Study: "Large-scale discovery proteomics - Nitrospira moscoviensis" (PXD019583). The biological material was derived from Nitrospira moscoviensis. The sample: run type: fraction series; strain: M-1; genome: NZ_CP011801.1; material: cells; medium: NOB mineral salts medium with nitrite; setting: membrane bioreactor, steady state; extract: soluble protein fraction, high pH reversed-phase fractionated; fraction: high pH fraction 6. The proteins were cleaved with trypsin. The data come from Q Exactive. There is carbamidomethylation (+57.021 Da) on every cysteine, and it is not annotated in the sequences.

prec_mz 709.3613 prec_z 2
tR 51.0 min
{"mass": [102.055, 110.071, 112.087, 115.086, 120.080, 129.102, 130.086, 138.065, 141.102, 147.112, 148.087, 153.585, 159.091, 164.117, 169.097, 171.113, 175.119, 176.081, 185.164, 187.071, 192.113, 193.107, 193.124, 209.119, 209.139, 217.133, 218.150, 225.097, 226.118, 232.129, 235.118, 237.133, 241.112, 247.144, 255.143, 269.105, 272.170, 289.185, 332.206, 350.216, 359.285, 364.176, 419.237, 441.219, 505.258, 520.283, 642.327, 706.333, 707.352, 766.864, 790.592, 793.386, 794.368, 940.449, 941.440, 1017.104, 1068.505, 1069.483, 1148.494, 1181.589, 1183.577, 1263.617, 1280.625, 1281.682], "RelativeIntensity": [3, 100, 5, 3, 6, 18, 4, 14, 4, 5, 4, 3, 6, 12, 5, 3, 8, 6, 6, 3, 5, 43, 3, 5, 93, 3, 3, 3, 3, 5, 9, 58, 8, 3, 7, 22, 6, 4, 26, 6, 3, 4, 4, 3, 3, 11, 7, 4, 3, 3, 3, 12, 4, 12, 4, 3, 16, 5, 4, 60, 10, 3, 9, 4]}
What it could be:
* HVLQFSGETFPR (99%)
Modifications: none
Molecular formula: C65H96N18O18
Monoisotopic mass: 1416.7150 Da
Explained intensity: 60%
Species: Nitrospira moscoviensis
Observed mass: 1416.708 Da
Order not shown by the fragments: H1-V2, S6-E8
Annotation: 110.071 = immonium H, 209.139 = a2, 1181.589 = y10, 237.133 = b2, 332.206 = b3-H2O, 1068.505 = y9, 940.449 = y8, 793.386 = y7, 520.283 = y4, 175.119 = y1, 255.143 = y2-NH3, 272.170 = y2, 350.216 = b3, 120.080 = immonium F, 112.087 = immonium R-NH3, 419.237 = y3, 187.071 = GE internal, 102.055 = immonium E